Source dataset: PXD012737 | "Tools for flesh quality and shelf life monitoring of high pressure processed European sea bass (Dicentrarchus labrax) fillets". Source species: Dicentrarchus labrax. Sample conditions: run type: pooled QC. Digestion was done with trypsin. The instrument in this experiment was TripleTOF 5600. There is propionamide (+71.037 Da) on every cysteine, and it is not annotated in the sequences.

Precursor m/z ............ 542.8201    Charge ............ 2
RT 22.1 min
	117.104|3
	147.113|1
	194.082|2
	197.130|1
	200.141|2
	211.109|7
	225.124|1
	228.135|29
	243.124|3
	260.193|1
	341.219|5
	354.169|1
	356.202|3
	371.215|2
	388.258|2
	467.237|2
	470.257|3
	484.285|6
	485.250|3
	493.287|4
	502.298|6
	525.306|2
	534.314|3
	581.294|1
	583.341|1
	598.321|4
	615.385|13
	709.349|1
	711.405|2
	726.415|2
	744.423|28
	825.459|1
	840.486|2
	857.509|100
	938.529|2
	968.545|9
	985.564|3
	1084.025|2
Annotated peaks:
y1 147.113
y2 260.193
y3 388.258
y4 502.298
y5 615.385
y6 744.423
y7 857.509
y8 985.564
y8++ 493.287
b2 228.135
b3 341.219
b4 470.257
b5 583.341
b7 825.459
b8 938.529
y6-H2O 726.415
y7-NH3 840.486
y8-NH3 968.545
y8-H2O++ 484.285
b2-NH3 211.109
a2 200.141
prec-NH3++ 534.314
Peptide call: VQLELNQIK (prob. 50%); VQLELNQLK (prob. 50%)
The I/L forms fit the peaks equally well.